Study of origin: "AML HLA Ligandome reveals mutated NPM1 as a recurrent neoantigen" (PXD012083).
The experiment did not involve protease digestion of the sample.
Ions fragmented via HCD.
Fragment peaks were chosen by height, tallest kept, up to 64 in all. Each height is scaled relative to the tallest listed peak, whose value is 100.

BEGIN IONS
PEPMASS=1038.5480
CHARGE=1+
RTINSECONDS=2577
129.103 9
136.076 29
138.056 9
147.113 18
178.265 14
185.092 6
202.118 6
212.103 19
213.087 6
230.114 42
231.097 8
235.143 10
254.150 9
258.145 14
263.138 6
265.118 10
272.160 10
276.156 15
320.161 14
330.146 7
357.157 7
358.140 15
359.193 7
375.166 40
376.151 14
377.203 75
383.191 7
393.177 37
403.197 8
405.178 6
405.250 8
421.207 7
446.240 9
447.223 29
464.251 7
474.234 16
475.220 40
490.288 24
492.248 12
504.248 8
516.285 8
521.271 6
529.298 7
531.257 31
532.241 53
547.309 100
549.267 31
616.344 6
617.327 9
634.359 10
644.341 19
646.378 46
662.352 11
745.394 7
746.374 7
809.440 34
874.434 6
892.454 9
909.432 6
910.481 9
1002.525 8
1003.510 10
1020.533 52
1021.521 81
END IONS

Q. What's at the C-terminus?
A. K, lysine.

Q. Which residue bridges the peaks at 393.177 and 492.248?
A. The residue matching the gap of 99.071 is valine (V), residue mass 99.068.

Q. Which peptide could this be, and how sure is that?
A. QTYVGITEK - 0.99

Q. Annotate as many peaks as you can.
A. y5 = 547.309 | p-NH3 = 1021.521 | y3 = 377.203 | b5-NH3 = 532.241 | p-H2O = 1020.533 | y6 = 646.378 | b2 = 230.114 | b4-NH3 = 475.220 | b3 = 393.177 | y7 = 809.440 | b5-H2O = 531.257 | b5 = 549.267 | immonium Y = 136.076 | y4 = 490.288 | b6-H2O = 644.341 | y1 = 147.113 | b4-H2O = 474.234 | y2 = 276.156 | y2-H2O = 258.145 | int(YVG) = 320.161 | b4 = 492.248 | b6 = 662.352 | int(TY) = 265.118 | int(GIT) = 272.160 | a6 = 634.359 | int(YV-CO) = 235.143 | y1-H2O = 129.103 | y8 = 910.481 | int(GIT-H2O) = 254.150 | int(TE) = 231.097 | a4 = 464.251 | b7-H2O = 745.394 | y3-H2O = 359.193 | b7-NH3 = 746.374 | int(TYVG) = 421.207 | y5-H2O = 529.298 | int(TE-H2O) = 213.087 | b8-H2O = 874.434 | int(YV) = 263.138 | a5 = 521.271 | a2 = 202.118

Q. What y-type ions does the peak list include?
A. y1, y2, y3, y4, y5, y6, y7 and y8.

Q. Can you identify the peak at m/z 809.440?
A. The signal at m/z 809.440 corresponds to y7, namely the last 7 residues (YVGITEK), charge 1+.